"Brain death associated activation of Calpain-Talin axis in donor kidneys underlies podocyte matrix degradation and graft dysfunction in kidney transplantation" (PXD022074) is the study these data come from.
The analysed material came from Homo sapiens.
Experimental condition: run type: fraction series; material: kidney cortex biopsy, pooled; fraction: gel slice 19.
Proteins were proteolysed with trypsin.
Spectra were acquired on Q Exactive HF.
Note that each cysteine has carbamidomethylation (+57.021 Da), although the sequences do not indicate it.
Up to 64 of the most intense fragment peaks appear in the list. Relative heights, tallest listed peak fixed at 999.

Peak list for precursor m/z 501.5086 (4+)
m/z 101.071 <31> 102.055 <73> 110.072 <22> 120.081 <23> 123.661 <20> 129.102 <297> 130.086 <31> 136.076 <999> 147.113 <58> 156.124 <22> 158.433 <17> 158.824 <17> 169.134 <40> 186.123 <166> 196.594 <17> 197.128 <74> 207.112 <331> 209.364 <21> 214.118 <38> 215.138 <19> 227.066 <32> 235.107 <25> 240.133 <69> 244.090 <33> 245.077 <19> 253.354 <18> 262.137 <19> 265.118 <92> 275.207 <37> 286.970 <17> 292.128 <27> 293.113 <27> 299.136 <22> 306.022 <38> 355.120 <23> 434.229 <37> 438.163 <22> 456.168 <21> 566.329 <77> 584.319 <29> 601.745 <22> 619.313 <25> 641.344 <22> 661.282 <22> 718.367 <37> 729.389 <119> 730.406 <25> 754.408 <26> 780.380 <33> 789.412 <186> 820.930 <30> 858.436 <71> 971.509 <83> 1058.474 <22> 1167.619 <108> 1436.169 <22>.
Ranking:
1. AYEDQTKPVLEYYQKK [firm, 99%]
PTMs: none
Precursor mass error: +0.3 ppm
Share of listed intensity explained: 71%
Protein: GTP:AMP phosphotransferase AK3, mitochondrial (AK3, Q9UIJ7)
Protein's organism: Homo sapiens
Observed mass: 2002.005 Da
Order not shown by the fragments: A1-Y2, E3-K7, P8-V9, Y13-Q14
Peak assignments: 136.076 -> immonium Y | 207.112 -> a2 | 129.102 -> y1-H2O | 729.389 -> y5 | 1167.619 -> y9 | 265.118 -> int YE-CO | 971.509 -> y7 | 566.329 -> y4 | 197.128 -> int PV | 102.055 -> immonium E | 858.436 -> y6 | 147.113 -> y1 | 169.134 -> int PV-CO | 275.207 -> y2 | 244.090 -> int DQ | 227.066 -> int ED-H2O | 130.086 -> y1-NH3 | 101.071 -> immonium Q | 584.319 -> y9^2 | 293.113 -> int YE | 292.128 -> int YQ | 754.408 -> y12-NH3^2 | 235.107 -> b2 | 245.077 -> int ED